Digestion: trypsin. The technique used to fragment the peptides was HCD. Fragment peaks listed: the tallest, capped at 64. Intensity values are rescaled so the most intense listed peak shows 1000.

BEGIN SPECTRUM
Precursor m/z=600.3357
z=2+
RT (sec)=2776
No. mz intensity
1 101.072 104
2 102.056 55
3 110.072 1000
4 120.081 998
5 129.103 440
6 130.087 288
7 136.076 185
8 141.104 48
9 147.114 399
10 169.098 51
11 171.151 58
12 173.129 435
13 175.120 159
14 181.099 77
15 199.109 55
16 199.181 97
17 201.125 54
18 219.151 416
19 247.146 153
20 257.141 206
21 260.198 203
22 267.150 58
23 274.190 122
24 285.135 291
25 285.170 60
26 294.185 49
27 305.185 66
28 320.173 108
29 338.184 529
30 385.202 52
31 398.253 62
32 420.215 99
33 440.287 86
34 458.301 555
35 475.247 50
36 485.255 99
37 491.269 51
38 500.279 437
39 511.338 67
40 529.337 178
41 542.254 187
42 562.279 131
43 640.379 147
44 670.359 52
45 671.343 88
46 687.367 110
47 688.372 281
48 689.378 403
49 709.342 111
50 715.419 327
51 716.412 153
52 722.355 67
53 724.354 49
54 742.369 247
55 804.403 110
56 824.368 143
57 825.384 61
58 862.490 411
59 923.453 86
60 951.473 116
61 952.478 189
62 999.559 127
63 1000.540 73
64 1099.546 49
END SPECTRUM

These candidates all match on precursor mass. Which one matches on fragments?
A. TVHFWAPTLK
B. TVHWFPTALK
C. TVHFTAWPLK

Candidate A: TVHFWAPTLK. The b and y ions that match come to 14 for A, 9 for B and 9 for C.

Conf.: firm
Marked peaks:
* 110.07 = immonium H
* 120.08 = immonium F
* 129.10 = y_1-H2O
* 130.09 = y_1-NH3
* 141.10 = int. AP-CO
* 147.11 = y_1
* 169.10 = int. AP
* 173.13 = a_2
* 181.10 = int. PT-H2O
* 199.11 = int. PT
* 201.13 = b_2
* 257.14 = int. HF-CO
* 260.20 = y_2
* 285.14 = int. HF
* 320.17 = b_3-H2O
* 338.18 = b_3
* 420.22 = b_7^2
* 440.29 = y_4-H2O
* 458.30 = y_4
* 485.26 = b_4
* 491.27 = y_8-H2O^2
* 500.28 = y_8^2
* 529.34 = y_5
* 542.25 = int. HFWA
* 671.34 = b_5
* 715.42 = y_6
* 724.35 = b_6-H2O
* 742.37 = b_6
* 862.49 = y_7
* 999.56 = y_8